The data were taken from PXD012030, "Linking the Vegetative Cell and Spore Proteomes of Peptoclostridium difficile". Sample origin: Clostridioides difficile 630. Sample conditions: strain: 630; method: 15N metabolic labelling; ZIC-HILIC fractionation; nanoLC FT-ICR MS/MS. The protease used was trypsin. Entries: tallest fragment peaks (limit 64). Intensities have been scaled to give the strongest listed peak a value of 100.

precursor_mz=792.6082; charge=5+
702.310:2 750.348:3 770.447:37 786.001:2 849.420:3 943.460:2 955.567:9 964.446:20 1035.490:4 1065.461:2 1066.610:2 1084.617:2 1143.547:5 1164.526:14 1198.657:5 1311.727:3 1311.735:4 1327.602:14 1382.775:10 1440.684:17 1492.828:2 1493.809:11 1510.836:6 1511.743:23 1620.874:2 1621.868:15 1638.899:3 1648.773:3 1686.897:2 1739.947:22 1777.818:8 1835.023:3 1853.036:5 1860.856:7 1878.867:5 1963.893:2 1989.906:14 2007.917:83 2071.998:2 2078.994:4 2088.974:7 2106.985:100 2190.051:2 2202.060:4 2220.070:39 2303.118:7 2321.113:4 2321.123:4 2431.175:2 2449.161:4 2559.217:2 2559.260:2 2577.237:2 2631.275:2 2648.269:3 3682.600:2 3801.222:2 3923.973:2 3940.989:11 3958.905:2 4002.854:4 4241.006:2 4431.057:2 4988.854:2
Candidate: YVSRDEVDAEYIAHETEVLTQQALNEGKPANIVEK (confidence 90%)
Modified residues: none
Formula: C172H272N46O61
Monoisotopic mass: 3957.9596 Da
Precursor error: +11.4 ppm
Intensity explained: 86%
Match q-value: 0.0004
Species: Clostridioides difficile
Peak annotations: {"b18": 2106.99, "b17": 2007.92, "b19": 2220.07, "y7": 770.45, "y16": 1739.95, "b8": 964.45, "b12": 1440.68, "y15-NH3": 1621.87, "b10": 1164.53, "b17-H2O": 1989.91, "b11": 1327.60, "y14-NH3": 1493.81, "y13": 1382.78, "y9": 955.57, "b15": 1777.82, "b16-H2O": 1860.86, "b18-H2O": 2088.97, "b20-H2O": 2303.12, "y14": 1510.84, "y11": 1198.66, "b16": 1878.87, "y17": 1853.04, "a18": 2078.99, "b20": 2321.11, "b21": 2449.16, "b9": 1035.49, "b19-H2O": 2202.06, "b23": 2648.27, "b7": 849.42, "y17-H2O": 1835.02, "b6": 750.35, "b14": 1648.77, "y15": 1638.90, "y12": 1311.73, "y10": 1084.62, "b22-H2O": 2559.22, "b21-H2O": 2431.18, "y15-H2O": 1620.87, "b23-NH3": 2631.28, "b22": 2577.24, "y10-H2O": 1066.61, "y14-H2O": 1492.83}